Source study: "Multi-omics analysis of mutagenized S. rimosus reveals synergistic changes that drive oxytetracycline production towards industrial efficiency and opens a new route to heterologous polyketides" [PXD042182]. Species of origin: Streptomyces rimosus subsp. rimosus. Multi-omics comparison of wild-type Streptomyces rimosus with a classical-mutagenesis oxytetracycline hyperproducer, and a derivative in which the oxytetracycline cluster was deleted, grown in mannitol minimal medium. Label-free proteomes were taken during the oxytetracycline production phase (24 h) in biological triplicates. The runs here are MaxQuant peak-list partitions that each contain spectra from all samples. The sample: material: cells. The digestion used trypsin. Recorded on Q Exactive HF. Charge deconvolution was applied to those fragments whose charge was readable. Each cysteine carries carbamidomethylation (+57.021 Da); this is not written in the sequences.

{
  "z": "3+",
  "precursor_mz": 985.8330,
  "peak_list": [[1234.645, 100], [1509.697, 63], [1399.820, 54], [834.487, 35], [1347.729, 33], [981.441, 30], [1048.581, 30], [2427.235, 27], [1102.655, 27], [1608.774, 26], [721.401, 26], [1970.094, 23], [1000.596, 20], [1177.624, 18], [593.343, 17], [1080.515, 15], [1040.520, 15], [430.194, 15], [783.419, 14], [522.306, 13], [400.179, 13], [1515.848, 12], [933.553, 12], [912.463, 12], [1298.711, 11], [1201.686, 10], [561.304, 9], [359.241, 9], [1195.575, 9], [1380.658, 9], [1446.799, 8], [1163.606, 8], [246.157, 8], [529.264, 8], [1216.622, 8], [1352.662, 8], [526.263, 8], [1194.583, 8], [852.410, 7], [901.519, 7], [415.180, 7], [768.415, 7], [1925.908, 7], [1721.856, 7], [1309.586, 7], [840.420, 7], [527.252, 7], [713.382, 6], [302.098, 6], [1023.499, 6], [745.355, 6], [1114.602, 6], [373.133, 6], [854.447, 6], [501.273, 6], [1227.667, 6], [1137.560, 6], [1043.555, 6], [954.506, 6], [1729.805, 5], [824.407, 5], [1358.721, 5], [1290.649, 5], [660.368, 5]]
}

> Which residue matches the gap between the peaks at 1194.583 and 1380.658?
A difference of 186.075 is observed; it matches tryptophan (W), residue mass 186.079.

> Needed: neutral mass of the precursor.
A neutral mass of 2954.477 Da follows from (m/z − 1.00728) × 3.

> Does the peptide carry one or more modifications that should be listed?
No, nothing to report.

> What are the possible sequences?
SLNDVPRPEEGWEVLGEDVLQAYLAR
Conf.: 0.99

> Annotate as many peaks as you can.
246.157: y2, 302.098: int. GED, 359.241: y3, 415.180: int. LGED, 430.194: b4, 522.306: y4, 529.264: b5, 593.343: y5, 721.401: y6, 834.487: y7, 933.553: y8, 1048.581: y9, 1137.560: b10, 1177.624: y10, 1194.583: b11, 1234.645: y11, 1347.729: y12, 1352.662: a12, 1380.658: b12, 1446.799: y13, 1509.697: b13, 1608.774: b14, 1721.856: b15, 2427.235: y21

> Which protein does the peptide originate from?
Phosphomannomutase (SRIMR7_14780, A0ABY3Z1I0), residues 186 to 211.

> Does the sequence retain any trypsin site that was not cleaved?
No.

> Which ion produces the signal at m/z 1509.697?
The signal at m/z 1509.697 is annotated b13: the first 13 residues (SLNDVPRPEEGWE), charge 1+.